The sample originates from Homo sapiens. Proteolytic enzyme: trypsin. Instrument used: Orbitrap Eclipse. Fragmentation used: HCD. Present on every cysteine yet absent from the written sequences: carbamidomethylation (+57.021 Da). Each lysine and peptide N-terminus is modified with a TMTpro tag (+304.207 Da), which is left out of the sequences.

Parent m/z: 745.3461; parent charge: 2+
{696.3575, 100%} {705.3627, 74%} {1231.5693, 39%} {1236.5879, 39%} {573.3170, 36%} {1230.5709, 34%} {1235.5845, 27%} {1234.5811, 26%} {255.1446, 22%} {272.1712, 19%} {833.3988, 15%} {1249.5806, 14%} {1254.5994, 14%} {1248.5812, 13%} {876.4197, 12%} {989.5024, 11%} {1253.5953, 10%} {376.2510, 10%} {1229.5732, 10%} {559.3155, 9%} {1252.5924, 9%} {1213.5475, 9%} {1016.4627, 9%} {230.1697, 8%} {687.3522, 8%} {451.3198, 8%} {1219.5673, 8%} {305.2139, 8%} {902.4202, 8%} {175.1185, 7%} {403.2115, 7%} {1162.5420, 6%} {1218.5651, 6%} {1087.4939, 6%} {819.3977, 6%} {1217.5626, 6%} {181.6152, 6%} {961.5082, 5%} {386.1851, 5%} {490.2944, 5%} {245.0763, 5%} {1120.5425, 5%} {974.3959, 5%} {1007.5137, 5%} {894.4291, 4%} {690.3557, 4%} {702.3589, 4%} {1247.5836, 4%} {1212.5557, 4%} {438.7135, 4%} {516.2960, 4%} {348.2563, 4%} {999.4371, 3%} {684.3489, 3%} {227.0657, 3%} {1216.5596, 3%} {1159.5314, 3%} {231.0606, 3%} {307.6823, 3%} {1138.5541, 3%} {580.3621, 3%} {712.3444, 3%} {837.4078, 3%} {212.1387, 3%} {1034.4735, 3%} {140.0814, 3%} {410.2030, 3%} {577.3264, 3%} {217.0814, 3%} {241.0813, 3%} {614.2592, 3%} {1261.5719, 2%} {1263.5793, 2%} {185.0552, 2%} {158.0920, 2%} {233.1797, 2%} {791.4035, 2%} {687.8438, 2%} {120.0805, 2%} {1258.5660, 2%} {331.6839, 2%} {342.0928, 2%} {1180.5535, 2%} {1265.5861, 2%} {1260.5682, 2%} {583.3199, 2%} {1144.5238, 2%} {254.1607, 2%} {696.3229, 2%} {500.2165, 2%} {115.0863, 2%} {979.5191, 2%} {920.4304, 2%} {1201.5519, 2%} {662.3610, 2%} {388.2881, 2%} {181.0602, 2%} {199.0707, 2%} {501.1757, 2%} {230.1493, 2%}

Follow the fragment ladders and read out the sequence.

The neutral mass of the precursor (m/z 745.3461, 2+) is 1488.678 Da.

The y ladder begins at 19.018 (water plus a proton) and is read from the C-terminus:
y1 175.1185: +156.1007 = R
y2 272.1712: +97.0527 = P
y3 403.2115: +131.0403 = M
y4 516.2960: +113.0845 = L/I
y5 573.3170: +57.0210 = G
y6 702.3589: +129.0419 = E
y7 833.3988: +131.0399 = M
From the last y ion up to MH+: 656.29 = a gap that this step does not resolve

We read the b series from the N-terminus, starting from a proton (1.007):
b1 376.2510: +375.2437 = A with the terminal +304.21
b2 490.2944: +114.0434 = N
b 974.3959: +484.1015 = a gap that this step does not resolve

Across the two ladders, b 490.2944 to the complement of y 833.3988: 167.00 = S(+79.97)

Match: ANS[Phospho]MEGLMPR, calculated mass 1488.679 Da. The mass differences alone cannot distinguish L from I.

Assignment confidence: 0.99
Assignments: 158.0920 [y1-NH3+]; 175.1185 [y1+]; 254.1607 [y2-H2O+]; 255.1446 [y2-NH3+]; 272.1712 [y2+]; 305.2139 [tag ion]; 348.2563 [a1+]; 376.2510 [b1+]; 386.1851 [y3-NH3+]; 403.2115 [y3+]; 490.2944 [b2+]; 516.2960 [y4+]; 559.3155 [b3-H3PO4+]; 573.3170 [y5+]; 684.3489 [y6-H2O+]; 690.3557 [b4-H3PO4+]; 696.3575 [precursor-H3PO4++]; 702.3589 [y6+]; 819.3977 [b5-H3PO4+]; 833.3988 [y7+]; 876.4197 [b6-H3PO4+]; 902.4202 [y8-H3PO4+]; 974.3959 [b6+]; 989.5024 [b7-H3PO4+]; 1016.4627 [y9-H3PO4+]; 1120.5425 [b8-H3PO4+]